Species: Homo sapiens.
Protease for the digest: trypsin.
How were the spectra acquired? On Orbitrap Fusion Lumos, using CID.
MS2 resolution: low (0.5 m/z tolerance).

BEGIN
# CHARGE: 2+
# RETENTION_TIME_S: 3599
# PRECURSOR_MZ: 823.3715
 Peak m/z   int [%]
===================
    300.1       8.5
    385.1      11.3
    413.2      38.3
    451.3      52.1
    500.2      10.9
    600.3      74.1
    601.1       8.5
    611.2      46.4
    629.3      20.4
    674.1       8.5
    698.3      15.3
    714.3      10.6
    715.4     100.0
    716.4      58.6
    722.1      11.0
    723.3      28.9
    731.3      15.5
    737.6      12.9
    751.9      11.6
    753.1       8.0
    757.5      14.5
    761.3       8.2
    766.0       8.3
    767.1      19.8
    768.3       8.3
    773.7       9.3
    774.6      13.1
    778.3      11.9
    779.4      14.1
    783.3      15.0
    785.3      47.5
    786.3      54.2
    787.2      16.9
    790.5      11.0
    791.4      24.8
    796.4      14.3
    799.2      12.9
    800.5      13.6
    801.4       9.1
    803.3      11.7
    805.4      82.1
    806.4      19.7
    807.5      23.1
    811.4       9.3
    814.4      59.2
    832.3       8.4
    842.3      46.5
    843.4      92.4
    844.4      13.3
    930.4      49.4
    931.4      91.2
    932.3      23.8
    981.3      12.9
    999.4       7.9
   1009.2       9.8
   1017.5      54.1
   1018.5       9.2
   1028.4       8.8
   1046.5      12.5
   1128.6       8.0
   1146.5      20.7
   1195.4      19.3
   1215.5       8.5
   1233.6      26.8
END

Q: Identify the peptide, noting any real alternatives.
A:
* [+42.0106]-AADISESSGADC[+45.9877]K[+304.2071] [99%]

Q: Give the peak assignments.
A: b3 = 300.1; a4 = 385.1; b4 = 413.2; y1 = 451.3; b5 = 500.2; y2 = 600.3; b6-H2O = 611.2; b6 = 629.3; y10(2+) = 674.1; b7-H2O or y3-NH3 = 698.3; y3 = 715.4; y11(2+) = 731.3; y12(2+) = 767.1; b8-H2O = 785.3; y4 = 786.3; y4 13C = 787.2; b8 = 803.3; prec-H2O(2+) = 814.4; y5 = 843.4; y5 13C = 844.4; y6 = 930.4; b10 = 931.4; b10 13C = 932.3; y7-H2O = 999.4; y7 = 1017.5; y7 13C = 1018.5; b11-H2O = 1028.4; b11 = 1046.5; y8 = 1146.5; b12 = 1195.4; y9 = 1233.6